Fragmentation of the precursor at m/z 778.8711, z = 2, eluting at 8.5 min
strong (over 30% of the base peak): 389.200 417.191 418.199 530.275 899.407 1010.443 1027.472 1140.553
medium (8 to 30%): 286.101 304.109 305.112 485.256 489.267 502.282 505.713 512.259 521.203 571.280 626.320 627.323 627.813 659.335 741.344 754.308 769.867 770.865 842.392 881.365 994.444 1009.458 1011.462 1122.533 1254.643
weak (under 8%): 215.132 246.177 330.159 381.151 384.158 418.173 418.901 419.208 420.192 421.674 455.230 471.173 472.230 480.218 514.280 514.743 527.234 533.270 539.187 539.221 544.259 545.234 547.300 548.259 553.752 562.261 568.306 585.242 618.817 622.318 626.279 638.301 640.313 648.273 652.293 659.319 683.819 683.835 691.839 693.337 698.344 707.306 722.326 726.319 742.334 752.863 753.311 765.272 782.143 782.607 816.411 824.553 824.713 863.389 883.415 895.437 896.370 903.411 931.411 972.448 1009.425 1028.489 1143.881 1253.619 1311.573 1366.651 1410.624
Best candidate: SSELIQGTN[Deamidated]HQDVK - 99%
Modified residues: deamidation on N9 | Elemental formula: C64H105N19O26 | Monoisotopic mass: 1555.7478 Da | Error: -12.9 ppm | Backbone bonds with an ion: 11 of 13 | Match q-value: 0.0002 | Measured neutral mass: 1555.728 Da
Fragment assignments:
y2: 246.177
b3-H2O: 286.101
b3: 304.109
a4: 389.200
b4: 417.191
y4-NH3: 472.230
int. HQDV: 480.218
y4: 489.267
a5: 502.282
b5-H2O: 512.259
b5: 530.275
y10-NH3^2: 562.261
y11-NH3^2: 618.817
y5: 626.320
y11^2: 627.323
b6-H2O: 640.313
y12^2: 691.839
b7-NH3: 698.344
y6: 741.344
precursor-H2O^2: 769.867
b8: 816.411
y7: 842.392
y8: 899.407
b9: 931.411
y9-H2O: 1009.458
y9-NH3: 1010.443
y9: 1027.472
y10-H2O: 1122.533
y10: 1140.553
y11: 1253.619
b12: 1311.573
b13: 1410.624

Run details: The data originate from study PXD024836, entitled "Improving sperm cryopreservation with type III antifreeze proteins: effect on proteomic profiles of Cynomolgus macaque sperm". Sample conditions: organism: Macaca fascicularis; material: sperm. Digestion protease: trypsin. Instrument for these spectra: timsTOF Pro.